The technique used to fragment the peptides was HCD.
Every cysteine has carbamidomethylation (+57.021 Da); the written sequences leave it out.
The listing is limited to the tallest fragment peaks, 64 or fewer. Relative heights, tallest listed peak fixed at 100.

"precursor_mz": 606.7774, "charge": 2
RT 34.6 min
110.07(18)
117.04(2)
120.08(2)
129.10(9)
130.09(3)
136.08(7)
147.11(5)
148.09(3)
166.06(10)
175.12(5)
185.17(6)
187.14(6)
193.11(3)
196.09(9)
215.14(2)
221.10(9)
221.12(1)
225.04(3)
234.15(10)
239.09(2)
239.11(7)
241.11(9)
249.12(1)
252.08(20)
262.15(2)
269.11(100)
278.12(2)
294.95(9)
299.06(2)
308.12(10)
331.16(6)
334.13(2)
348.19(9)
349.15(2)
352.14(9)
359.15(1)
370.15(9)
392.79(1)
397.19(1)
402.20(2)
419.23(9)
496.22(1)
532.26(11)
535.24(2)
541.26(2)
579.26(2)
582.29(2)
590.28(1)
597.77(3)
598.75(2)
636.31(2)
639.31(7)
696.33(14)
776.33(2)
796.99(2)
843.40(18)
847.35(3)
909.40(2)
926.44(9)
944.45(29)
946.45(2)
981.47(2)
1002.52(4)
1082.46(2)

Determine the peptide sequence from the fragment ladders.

The precursor ion (m/z 606.7774, charge 2+) has a neutral mass of 1211.540 Da.

y ions in order from the C-terminus, measured from water plus a proton (19.018):
y1 147.11: +128.09 = K
y2 234.15: +87.04 = S
y3 348.19: +114.04 = N
y4 419.23: +71.04 = A
y5 582.29: +163.06 = Y
y6 639.31: +57.02 = G
y7 696.33: +57.02 = G
y8 843.40: +147.07 = F
y9 944.45: +101.05 = T
Last y -> MH+ (whole peptide): 268.10 = a gap that could be H + M

b ladder from the N-terminus, baseline proton = 1.007:
b2 269.11: +268.10 = a gap that could be H + M
b3 370.15: +101.04 = T

The steps fix <268.10>TFGGYANSK, where a mass stands for residues that they leave open.

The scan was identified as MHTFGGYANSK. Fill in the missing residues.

The gap of 268.10 is MH, calculated 268.099.
Total: 1211.539 Da calculated, 1211.540 Da from the precursor.

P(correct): 99%
Peak annotations:
110.07  imm. H
120.08  imm. F
129.10  y1-H2O
130.09  y1-NH3
136.08  imm. Y
147.11  y1
221.10  internal-HT-H2O
234.15  y2
239.11  internal-HT
241.11  a2
249.12  internal-TF
269.11  b2
278.12  internal-GGY
331.16  y3-NH3
348.19  y3
349.15  internal-YAN
352.14  b3-H2O
370.15  b3
402.20  y4-NH3
419.23  y4
532.26  y10-H2O^2
541.26  y10^2
582.29  y5
597.77  p-H2O^2
639.31  y6
696.33  y7
843.40  y8
847.35  b8-H2O
926.44  y9-H2O
944.45  y9